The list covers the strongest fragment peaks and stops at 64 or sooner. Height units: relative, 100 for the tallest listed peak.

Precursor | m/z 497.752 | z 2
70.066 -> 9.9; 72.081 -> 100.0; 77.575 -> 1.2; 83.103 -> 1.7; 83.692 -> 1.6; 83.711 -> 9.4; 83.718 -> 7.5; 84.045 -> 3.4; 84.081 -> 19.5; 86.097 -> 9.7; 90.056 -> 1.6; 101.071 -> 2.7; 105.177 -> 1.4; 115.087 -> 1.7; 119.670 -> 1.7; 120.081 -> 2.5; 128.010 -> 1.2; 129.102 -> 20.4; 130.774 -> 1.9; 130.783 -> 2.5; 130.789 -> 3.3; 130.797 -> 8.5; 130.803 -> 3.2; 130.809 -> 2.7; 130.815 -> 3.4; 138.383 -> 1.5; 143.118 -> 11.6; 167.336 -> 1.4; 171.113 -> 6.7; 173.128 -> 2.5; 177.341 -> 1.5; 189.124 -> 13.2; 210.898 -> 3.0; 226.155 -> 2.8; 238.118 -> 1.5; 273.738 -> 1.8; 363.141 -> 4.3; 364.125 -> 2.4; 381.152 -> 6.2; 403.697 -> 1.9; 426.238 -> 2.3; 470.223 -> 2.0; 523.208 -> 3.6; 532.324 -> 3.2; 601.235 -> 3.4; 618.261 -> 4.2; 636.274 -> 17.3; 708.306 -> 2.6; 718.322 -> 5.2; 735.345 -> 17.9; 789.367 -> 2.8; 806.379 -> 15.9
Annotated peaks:
| m/z | ion |
|---|---|
| 90.056 | y1+ +A |
| 189.124 | y2+ +V |
| 381.152 | b3+ +QHD |
| 636.274 | b6+ +PSA |
| 735.345 | b7+ +V |
| 806.379 | b8+ +A |
| 403.697 | b8++ |
| 171.113 | y2-H2O+ |
| 363.141 | b3-H2O+ |
| 364.125 | b3-NH3+ |
| 618.261 | b6-H2O+ |
| 718.322 | b7-NH3+ |
| 789.367 | b8-NH3+ |
| 101.071 | a1+ |
| 426.238 | internal PSAVA |
| 70.066 | immonium P |
| 72.081 | immonium V |
| 84.045 | immonium Q-NH3 |
Candidate peptides:
* QHDPSAVAVA: 0.99
Mods: none
Elemental formula: C42H67N13O15
Bonds covered: 5 of 9
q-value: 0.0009
From protein: Nuclear pore complex protein Nup160 (NUP160, Q12769)
Protein positions: 1198-1207
Organism: Homo sapiens
Order not fixed by the main ion series: Q1-D3, P4-A6

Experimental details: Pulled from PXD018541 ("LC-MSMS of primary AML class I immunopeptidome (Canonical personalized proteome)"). The sample originates from Homo sapiens. Undigested sample; no protease applied. The instrument was Q Exactive HF.